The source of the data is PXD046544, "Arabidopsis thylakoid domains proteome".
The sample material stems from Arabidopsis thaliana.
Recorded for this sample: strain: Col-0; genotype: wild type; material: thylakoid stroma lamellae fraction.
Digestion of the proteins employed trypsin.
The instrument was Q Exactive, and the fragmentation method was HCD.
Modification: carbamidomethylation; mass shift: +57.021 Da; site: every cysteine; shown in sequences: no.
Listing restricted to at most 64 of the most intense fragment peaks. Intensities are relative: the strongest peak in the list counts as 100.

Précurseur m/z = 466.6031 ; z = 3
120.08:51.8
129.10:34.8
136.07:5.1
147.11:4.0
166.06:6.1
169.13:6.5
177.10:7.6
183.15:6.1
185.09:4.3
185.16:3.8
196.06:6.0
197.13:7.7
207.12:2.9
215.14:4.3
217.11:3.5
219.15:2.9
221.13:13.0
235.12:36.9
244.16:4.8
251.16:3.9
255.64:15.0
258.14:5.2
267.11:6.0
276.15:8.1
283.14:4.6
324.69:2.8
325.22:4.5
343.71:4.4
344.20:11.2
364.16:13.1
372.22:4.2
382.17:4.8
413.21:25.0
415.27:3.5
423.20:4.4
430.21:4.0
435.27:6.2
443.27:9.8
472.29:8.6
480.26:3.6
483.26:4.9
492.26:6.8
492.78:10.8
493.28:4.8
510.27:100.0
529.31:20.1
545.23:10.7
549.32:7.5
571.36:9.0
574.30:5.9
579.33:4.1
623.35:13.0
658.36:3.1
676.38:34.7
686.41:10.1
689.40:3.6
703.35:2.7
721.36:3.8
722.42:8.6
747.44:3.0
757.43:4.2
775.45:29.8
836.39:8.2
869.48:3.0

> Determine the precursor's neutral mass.
By the relation M = (m/z − 1.00728) × 3, M is 1396.787 Da.

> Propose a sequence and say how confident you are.
GFKPVFVIPHEK 0.99

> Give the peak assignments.
m/z 147.11: y1
m/z 276.15: y2
m/z 413.21: y3
m/z 510.27: y4
m/z 255.64: y4^2+
m/z 623.35: y5
m/z 722.42: y6
m/z 869.48: y7
m/z 529.31: b5
m/z 676.38: b6
m/z 775.45: b7
m/z 129.10: y1-H2O
m/z 258.14: y2-H2O
m/z 492.26: y4-H2O
m/z 658.36: b6-H2O
m/z 757.43: b7-H2O
m/z 177.10: a2
m/z 169.13: int(PV-CO)
m/z 197.13: int(PV)
m/z 207.12: int(PH-CO)
m/z 235.12: int(PH)
m/z 267.11: int(HE)
m/z 325.22: int(KPV)
m/z 344.20: int(PVF)
m/z 364.16: int(PHE)
m/z 443.27: int(PVFV)
m/z 472.29: int(FKPV)
m/z 120.08: imm. F

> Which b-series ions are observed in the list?
b5, b6 and b7.

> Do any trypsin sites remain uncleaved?
Missed sites: 0.